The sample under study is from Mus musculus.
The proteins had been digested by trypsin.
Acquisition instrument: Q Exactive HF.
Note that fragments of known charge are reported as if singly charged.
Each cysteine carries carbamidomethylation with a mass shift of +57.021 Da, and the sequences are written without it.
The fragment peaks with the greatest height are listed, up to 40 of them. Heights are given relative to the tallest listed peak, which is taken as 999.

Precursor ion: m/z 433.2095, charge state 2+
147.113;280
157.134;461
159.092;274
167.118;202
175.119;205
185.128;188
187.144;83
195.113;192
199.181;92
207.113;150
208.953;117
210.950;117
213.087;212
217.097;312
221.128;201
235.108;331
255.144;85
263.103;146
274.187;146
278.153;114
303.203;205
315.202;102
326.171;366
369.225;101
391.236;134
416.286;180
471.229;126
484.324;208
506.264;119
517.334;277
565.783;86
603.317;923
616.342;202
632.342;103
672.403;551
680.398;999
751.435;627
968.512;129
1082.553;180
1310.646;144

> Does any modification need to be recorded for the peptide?
No, none.

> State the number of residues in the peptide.
7 amino acid residues.

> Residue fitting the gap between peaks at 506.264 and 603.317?
gap=97.053; residue=proline (P); residue mass=97.053

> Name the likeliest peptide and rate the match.
FDPDLMK
Assignment confidence: 98%
Next best: none found

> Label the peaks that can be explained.
y1+ (147.11), a2+ (235.11), b2+ (263.10), y2+ (278.15), PDL internal (326.17), y3+ (391.24), y4+ (506.26), y5+ (603.32)

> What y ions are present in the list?
y1, y2, y3, y4 and y5.

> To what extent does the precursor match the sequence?
The deviation from the calculated m/z of 433.2098 is -0.8 ppm.

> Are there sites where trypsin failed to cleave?
Zero.

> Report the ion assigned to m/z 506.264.
The m/z 506.264 peak is y4+, meaning the last 4 residues (DLMK), charge 1+.